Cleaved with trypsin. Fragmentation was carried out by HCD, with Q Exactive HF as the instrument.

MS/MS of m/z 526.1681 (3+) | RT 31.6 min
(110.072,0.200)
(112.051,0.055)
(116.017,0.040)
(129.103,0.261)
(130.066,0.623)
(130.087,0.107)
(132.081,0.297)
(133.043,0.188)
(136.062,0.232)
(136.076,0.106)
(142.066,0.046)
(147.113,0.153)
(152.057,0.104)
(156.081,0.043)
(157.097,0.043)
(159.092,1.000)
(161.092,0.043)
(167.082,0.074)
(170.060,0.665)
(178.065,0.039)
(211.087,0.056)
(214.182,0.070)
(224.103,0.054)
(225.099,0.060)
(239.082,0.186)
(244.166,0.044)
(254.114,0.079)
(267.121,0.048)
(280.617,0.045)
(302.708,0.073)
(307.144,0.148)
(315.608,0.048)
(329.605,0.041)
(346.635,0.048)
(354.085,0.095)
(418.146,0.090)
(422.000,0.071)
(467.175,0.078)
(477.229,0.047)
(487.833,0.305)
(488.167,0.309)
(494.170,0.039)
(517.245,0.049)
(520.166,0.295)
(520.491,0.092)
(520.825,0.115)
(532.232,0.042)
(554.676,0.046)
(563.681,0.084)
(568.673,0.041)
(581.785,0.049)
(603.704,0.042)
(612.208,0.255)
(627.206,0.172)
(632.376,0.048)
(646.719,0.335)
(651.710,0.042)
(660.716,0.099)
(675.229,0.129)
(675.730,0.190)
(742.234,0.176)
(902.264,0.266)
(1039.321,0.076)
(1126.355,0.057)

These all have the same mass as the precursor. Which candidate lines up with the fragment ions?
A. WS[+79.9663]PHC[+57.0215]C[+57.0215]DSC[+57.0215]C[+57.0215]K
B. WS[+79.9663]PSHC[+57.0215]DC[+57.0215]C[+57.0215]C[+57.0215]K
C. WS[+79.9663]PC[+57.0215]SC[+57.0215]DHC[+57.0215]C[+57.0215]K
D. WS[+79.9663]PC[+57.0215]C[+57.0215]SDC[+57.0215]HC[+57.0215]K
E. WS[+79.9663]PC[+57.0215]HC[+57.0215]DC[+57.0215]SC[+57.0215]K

Choose B, WS[+79.9663]PSHC[+57.0215]DC[+57.0215]C[+57.0215]C[+57.0215]K. Counting the matched b and y ions gives 7 for A, 13 for B, 7 for C, 6 for D and 6 for E.

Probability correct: 0.99
Peak labels:
110.072 → imm. H
129.103 → y1-H2O
130.087 → y1-NH3
133.043 → imm. C(cam)
147.113 → y1
159.092 → imm. W
225.099 → int SH
307.144 → y2
354.085 → b2
467.175 → y3
520.166 → y7 2+
520.491 → precursor-NH3 3+
520.825 → precursor-NH3 3+ isotope
554.676 → y8-H2O 2+
563.681 → y8 2+
612.208 → y9 2+
627.206 → y4
646.719 → y10-H3PO4 2+
675.229 → b5
742.234 → y5
902.264 → y6
1039.321 → y7
1126.355 → y8